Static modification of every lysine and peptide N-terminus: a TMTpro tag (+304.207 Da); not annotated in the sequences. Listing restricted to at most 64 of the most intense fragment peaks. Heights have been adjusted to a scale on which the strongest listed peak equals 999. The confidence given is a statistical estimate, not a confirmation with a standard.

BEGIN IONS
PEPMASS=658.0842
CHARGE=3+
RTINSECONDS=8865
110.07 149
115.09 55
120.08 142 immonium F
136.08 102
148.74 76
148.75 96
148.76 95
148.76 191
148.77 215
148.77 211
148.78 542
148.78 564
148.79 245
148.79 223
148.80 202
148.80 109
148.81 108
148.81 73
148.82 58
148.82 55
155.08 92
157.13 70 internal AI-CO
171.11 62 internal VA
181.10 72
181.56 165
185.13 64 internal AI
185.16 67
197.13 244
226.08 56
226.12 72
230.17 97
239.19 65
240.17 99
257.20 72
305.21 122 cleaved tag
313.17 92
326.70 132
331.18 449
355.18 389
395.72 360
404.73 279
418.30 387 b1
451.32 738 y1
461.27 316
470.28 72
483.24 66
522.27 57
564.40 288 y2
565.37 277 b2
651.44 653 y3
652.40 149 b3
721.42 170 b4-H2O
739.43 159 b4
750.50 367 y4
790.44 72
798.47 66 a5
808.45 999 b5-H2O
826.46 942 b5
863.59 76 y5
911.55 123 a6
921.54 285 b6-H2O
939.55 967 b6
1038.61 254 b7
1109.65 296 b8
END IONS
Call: LFSSSLVAIVSLK, 0.99
Precursor error: +2.1 ppm | Bond coverage: 12 of 12 | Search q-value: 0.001 | From protein: WD repeat domain phosphoinositide-interacting protein 2 (WIPI2, Q9Y4P8) | Protein positions: 82-94 | Taxon: Homo sapiens | Observed mass: 1971.231 Da

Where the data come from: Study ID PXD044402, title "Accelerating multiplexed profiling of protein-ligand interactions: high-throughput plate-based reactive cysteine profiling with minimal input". Sample source (organism): Homo sapiens. The study develops a plate-based, low-input, 18-plex TMT reactive cysteine profiling platform and uses it to screen electrophile libraries and covalent drugs for cysteine engagement in native human cell proteomes. Compound-treated lysates are labelled with a desthiobiotin iodoacetamide probe, multiplexed with TMT, enriched on streptavidin and analysed by LC-MS/MS. Sample conditions: strain: HEK293T; material: cell lysate; extract: DBIA-labelled cysteine peptides, streptavidin enrichment. The proteins underwent trypsin digestion. Tandem mass spectra were obtained on Orbitrap Eclipse by means of HCD fragmentation.